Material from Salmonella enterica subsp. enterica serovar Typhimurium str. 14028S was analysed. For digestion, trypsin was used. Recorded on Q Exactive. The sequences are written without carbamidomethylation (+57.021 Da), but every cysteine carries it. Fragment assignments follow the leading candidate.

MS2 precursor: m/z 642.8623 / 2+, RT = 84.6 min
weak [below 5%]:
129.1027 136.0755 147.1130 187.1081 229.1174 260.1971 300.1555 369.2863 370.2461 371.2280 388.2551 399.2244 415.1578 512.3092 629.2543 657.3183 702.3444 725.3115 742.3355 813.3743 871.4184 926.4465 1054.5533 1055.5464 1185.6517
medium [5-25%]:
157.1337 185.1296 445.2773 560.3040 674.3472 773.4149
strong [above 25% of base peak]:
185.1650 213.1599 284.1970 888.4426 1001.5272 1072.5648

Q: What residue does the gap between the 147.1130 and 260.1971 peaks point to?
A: Spacing 113.0841 -> leucine or isoleucine (L/I), residue mass 113.0841.

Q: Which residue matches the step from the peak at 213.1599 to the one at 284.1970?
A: The peaks are 71.0371 apart, matching alanine (A) with residue mass 71.0371.

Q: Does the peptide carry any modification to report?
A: No, there is none to report.

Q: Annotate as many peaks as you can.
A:
129.1027,y1-H2O
147.1130,y1
157.1337,int. IA-CO
185.1296,int. IA
185.1650,a2
213.1599,b2
229.1174,int. ID
260.1971,y2
284.1970,b3
300.1555,int. AID
370.2461,y3-H2O
371.2280,y3-NH3
388.2551,y3
399.2244,int. AIDV
415.1578,int. NDGQ
445.2773,y4
512.3092,b5
560.3040,y5
657.3183,y6-NH3
674.3472,y6
773.4149,y7
871.4184,y8-NH3
888.4426,y8
1001.5272,y9
1054.5533,y10-H2O
1055.5464,y10-NH3
1072.5648,y10
1185.6517,y11

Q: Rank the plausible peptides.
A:
* VIAIDVNDGQLK (prob. 99%)